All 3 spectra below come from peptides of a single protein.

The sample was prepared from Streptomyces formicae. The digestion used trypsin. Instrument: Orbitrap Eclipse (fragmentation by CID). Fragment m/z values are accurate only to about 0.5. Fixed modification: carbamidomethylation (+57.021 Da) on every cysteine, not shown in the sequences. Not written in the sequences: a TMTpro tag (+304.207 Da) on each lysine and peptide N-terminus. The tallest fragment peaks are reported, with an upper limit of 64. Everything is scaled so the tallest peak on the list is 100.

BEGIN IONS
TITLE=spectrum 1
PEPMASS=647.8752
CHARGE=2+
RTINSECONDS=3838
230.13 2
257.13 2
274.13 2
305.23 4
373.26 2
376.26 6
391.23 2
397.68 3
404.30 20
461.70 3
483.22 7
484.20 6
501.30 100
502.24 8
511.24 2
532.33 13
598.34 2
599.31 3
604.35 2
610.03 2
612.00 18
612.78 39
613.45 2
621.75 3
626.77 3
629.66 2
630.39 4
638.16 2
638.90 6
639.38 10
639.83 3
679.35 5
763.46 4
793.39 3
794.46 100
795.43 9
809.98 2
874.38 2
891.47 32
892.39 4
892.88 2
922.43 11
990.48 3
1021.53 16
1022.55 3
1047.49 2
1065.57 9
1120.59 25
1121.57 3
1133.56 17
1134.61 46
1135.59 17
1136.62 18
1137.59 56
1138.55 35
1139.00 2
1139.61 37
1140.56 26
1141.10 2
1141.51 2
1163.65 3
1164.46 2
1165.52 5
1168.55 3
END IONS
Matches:
1) VQFDQVVR | 0.99
Ions assigned: y2 +VR = 274.13, y3 +V = 373.26, y4 +Q = 501.30, y6 +FD = 763.46, y7 +Q = 891.47, b1 +V = 404.30, b2 +Q = 532.33, b3 +F = 679.35, b4 +D = 794.46, b5 +Q = 922.43, b6 +V = 1021.53, b7 +V = 1120.59, y2-NH3 = 257.13, y5-H2O = 598.34, y5-NH3 = 599.31, a1 = 376.26, p-H2O++ = 638.90, y4 13C = 502.24, b4 13C = 795.43, y7 13C = 892.39, b6 13C = 1022.55, b7 13C = 1121.57

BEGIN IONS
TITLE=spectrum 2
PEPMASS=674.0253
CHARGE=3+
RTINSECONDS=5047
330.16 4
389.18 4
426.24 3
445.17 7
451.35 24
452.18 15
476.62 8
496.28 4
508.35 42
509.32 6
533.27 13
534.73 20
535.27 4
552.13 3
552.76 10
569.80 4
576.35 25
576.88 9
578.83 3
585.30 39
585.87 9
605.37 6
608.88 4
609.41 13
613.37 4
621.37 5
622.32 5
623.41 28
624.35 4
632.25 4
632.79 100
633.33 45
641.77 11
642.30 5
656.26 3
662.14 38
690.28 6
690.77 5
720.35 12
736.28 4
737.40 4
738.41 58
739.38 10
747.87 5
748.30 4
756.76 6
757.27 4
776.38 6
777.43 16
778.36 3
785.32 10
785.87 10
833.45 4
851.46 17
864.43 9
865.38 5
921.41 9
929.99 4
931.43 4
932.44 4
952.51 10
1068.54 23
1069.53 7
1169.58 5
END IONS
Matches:
1) GGNPFSGFTLDDGK | 0.99
Ions assigned: y1 +K = 451.35, y2 +G = 508.35, y3 +D = 623.41, y4 +D = 738.41, y5 +L = 851.46, y5++ = 426.24, y6 +T = 952.51, y8++ +GF = 578.83, y9++ +S = 622.32, b3 +GGN = 533.27, b5 +PF = 777.43, b6 +S = 864.43, b7 +G = 921.41, b8 +F = 1068.54, b8++ = 534.73, b9 +T = 1169.58, b9++ = 585.30, b10++ +L = 641.77, b13++ +DDG = 785.32, y3-H2O = 605.37, y4-H2O = 720.35, y5-H2O = 833.45, b9-H2O++ = 576.35, b10-H2O++ = 632.79, b12-H2O++ = 747.87, b13-H2O++ = 776.38, y2 13C = 509.32, y3 13C = 624.35, y4 13C = 739.38, b5 13C = 778.36, b6 13C = 865.38, b8 13C = 1069.53

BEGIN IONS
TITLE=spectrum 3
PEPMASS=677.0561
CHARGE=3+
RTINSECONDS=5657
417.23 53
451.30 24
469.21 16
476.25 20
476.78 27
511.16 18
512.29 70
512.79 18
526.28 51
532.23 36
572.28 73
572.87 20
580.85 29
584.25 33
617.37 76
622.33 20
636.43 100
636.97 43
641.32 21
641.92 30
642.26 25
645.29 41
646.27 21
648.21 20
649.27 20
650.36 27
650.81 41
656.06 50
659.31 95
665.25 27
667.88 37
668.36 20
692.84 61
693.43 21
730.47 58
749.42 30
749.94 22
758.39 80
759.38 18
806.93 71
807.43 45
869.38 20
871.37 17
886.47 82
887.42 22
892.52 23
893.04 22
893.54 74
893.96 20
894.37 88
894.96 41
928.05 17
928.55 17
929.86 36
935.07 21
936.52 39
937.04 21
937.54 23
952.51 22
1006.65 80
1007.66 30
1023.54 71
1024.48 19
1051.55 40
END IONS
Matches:
1) GVVGIYIHQLLDQNR | 0.99
Ions assigned: y3 +QNR = 417.23, y4 +D = 532.23, y5 +L = 645.29, y6 +L = 758.39, y7 +Q = 886.47, y8 +H = 1023.54, y8++ = 512.29, y10++ +YI = 650.81, b4 = 617.37, b5 +I = 730.47, b6 +Y = 893.54, b7 +I = 1006.65, b8++ +H = 572.28, b9++ +Q = 636.43, b10++ +L = 692.84, b11++ +L = 749.42, b12++ +D = 806.93, b14++ +QN = 928.05, y5 13C = 646.27, y6 13C = 759.38, y7 13C = 887.42, b7 13C = 1007.66, y8 13C = 1024.48

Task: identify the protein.
Thoeris protein ThsB TIR-like domain-containing protein (KY5_3708, A0A291QB50).

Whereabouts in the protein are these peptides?
GVVGIYIHQLLDQNR (34-48), GGNPFSGFTLDDGK (54-67), VQFDQVVR (68-75).

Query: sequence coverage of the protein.
37 of 109 residues, which is 34%.